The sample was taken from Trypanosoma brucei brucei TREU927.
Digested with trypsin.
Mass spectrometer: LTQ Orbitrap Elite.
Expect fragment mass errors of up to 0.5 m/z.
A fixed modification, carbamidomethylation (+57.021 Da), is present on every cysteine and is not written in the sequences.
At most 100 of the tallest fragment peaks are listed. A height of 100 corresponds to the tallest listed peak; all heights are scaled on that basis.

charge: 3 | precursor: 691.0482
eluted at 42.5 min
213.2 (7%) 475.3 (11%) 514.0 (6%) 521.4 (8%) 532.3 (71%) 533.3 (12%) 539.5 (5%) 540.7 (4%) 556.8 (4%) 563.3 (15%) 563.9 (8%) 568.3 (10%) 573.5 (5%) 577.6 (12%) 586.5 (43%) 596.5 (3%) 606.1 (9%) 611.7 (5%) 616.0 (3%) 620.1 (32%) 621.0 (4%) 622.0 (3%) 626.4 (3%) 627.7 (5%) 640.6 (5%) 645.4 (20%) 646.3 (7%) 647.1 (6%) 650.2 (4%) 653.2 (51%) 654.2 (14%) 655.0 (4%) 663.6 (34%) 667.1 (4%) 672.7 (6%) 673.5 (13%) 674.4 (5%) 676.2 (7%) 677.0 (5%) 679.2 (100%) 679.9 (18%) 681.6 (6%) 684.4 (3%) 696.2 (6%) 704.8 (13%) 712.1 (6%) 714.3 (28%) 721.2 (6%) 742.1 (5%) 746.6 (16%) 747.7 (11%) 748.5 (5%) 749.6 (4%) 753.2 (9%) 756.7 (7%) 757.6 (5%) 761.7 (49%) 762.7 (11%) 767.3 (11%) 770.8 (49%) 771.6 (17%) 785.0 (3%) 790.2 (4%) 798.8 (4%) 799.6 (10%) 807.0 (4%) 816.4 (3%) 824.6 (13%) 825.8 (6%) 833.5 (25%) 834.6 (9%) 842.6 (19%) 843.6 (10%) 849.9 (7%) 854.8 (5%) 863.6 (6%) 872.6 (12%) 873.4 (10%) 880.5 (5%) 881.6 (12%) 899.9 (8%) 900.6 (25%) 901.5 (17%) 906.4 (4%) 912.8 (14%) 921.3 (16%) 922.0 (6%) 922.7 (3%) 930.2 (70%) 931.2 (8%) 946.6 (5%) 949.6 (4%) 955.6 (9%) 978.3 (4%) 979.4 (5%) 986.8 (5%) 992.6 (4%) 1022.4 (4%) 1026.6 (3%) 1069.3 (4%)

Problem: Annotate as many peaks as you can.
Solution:
  475.3 y4
  532.3 y5
  645.4 y6
  746.6 y7
  833.5 y8
  946.6 y9
  586.5 y11²⁺
  684.4 y13²⁺
  930.2 y17²⁺
  213.2 b2
  900.6 b8
  620.1 b11²⁺
  663.6 b12²⁺
  714.3 b13²⁺
  770.8 b14²⁺
  899.9 b17²⁺
  761.7 b14-H2O²⁺
  563.3 b10²⁺ or y15³⁺
  872.6 y16²⁺ or a8
  533.3 y5 isotope
  646.3 y6 isotope
  834.6 y8 isotope
  901.5 b8 isotope

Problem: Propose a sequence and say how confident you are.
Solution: VLDGYRPVPQLSTLGNSVR
Confidence: very strong

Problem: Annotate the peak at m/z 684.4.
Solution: It is y13²⁺ at m/z 684.4: the last 13 residues (PVPQLSTLGNSVR), charge 2+.